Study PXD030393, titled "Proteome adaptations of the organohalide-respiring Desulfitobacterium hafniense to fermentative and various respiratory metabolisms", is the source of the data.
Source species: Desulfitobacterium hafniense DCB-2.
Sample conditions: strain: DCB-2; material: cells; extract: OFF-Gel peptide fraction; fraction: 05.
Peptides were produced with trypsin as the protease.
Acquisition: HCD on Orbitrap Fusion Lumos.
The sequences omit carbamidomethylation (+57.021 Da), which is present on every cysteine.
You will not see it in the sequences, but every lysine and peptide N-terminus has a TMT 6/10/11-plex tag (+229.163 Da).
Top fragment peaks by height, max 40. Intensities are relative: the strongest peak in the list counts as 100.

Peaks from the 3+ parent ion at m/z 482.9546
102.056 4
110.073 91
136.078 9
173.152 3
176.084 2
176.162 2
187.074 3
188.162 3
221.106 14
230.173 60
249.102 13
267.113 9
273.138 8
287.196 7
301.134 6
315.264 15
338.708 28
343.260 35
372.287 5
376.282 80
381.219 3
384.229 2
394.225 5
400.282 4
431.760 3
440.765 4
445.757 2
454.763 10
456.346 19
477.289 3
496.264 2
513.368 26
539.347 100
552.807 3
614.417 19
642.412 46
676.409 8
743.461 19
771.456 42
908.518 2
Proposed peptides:
- ILGEEHYK	tentative
- IIGEEHYK	tentative
Observed mass: 1445.842 Da
Peak labels (best match):
102.056 4 immonium E
110.073 91 immonium H
136.078 9 immonium Y
173.152 3 ?
176.084 2 ?
176.162 2 ?
187.074 3 internal GE
188.162 3 ?
221.106 14 ?
230.173 60 intact tag
249.102 13 internal EH-H2O
267.113 9 internal EH
273.138 8 internal HY-CO
287.196 7 ?
301.134 6 internal HY
315.264 15 a1
338.708 28 y3 2+
343.260 35 b1
372.287 5 ?
376.282 80 y1
381.219 3 ?
384.229 2 ?
394.225 5 y4-H2O 2+
400.282 4 ?
431.760 3 ?
440.765 4 ?
445.757 2 b6-H2O 2+
454.763 10 b6 2+
456.346 19 b2
477.289 3 ?
496.264 2 y6 2+
513.368 26 b3
539.347 100 y2
552.807 3 y7 2+
614.417 19 a4
642.412 46 b4
676.409 8 y3
743.461 19 a5
771.456 42 b5
908.518 2 b6